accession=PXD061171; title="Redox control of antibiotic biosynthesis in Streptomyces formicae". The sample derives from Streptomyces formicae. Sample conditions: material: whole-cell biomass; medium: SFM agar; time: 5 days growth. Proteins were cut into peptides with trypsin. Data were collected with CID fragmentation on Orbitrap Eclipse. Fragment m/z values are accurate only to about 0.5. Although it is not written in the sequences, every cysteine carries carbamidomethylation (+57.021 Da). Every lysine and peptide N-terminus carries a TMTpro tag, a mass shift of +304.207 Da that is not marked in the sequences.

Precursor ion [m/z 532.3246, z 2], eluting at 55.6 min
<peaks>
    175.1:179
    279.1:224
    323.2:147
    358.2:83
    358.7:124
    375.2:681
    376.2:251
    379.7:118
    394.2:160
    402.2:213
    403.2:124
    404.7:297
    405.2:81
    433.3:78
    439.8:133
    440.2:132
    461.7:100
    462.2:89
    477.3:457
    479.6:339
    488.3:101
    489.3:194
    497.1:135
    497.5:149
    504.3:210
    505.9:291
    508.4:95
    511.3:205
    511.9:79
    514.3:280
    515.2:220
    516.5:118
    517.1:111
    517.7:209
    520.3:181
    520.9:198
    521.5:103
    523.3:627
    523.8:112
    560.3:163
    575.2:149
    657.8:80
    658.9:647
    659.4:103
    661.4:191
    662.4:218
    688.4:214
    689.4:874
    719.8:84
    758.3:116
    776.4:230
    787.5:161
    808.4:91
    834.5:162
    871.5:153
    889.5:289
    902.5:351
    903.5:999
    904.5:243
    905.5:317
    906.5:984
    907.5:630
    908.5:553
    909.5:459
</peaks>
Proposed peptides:
#1 AIAESLR: 0.70
#2 ALAESLR: 0.15
#3 AIAESIR: 0.15
Matched peaks (best match):
m/z 689.4: b4
m/z 375.2: y3
m/z 523.3: p-18^2
m/z 889.5: b6
m/z 776.4: b5
m/z 688.4: y6
m/z 504.3: y4
m/z 489.3: b2
m/z 661.4: a4
m/z 175.1: y1
m/z 560.3: b3
m/z 871.5: b6-18
m/z 575.2: y5
m/z 758.3: b5-18
m/z 358.2: y3-17